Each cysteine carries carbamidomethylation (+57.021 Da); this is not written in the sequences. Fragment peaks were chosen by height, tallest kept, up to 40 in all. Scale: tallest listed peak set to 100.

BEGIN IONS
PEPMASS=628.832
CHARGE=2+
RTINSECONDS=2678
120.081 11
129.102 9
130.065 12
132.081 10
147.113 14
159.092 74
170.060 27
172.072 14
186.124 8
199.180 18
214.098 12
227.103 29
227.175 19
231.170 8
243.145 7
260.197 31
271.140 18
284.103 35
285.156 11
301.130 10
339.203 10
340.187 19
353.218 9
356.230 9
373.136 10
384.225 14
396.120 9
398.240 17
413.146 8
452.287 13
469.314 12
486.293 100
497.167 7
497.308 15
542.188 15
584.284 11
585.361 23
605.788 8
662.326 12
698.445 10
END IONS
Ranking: {"WNEEIVPQ(+0.98)IK": "very high"}
Molecular formula: C58H89N13O18 | Calculated monoisotopic mass: 1255.6449 Da | Intensity explained: 55% | Cleavages seen: 6 of 9
Peak labels:
129.102,y1-H2O
147.113,y1
159.092,W immonium
227.103,internal PQ(+0.98)
260.197,y2
284.103,b2-NH3
301.130,b2
340.187,internal PQ(+0.98)I
373.136,internal NEE
413.146,b3-NH3
486.293,y4
542.188,b4-NH3
585.361,y5
698.445,y6

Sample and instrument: Sample species: Homo sapiens. Recorded for this sample: clinical group: histologically normal; time: adult; material: esophagus; extract: basic reversed-phase peptide fractionation; method: basic reversed-phase fractionation, LTQ Orbitrap Velos; fraction: 02. Precursor fragmentation: HCD.